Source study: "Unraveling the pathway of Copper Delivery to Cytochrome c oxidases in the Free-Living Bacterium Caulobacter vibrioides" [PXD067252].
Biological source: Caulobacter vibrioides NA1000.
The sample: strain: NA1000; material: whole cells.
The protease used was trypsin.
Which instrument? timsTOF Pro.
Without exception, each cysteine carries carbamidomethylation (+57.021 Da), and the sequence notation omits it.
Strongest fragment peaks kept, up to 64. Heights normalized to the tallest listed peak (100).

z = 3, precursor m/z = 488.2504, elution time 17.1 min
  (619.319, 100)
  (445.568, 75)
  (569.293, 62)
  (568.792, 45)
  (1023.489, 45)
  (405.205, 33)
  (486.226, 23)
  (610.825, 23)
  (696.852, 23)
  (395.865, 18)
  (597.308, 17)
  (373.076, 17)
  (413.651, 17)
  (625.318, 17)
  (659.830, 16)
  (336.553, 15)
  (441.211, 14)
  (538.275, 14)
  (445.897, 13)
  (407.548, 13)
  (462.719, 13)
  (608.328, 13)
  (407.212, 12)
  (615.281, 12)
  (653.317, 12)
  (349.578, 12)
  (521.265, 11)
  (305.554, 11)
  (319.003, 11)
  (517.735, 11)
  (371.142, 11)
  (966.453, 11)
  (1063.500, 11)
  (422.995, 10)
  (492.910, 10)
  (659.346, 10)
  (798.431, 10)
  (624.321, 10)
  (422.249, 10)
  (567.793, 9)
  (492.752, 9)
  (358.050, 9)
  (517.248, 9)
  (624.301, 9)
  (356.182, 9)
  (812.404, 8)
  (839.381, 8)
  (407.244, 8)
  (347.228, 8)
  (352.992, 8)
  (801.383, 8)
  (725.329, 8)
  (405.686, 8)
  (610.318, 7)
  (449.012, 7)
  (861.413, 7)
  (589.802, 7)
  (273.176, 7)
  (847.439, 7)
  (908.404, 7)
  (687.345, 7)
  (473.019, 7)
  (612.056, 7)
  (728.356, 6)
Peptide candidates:
1) AGPTIVDRDEHPR 99%
Share of listed intensity explained: 40%; Backbone bonds with an ion: 7 of 12; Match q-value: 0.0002; Precursor neutral mass: 1461.729 Da; Order not shown by the fragments: A1-G2, R8-D9, E10-R13
Fragment annotation:
405.21: y6^2+
445.57: y11^3+
462.72: y7^2+
538.28: y4
568.79: y9^2+
569.29: y9^2+ M+1
610.32: y10-H2O^2+
619.32: y10^2+
687.35: y12-H2O^2+
1023.49: y8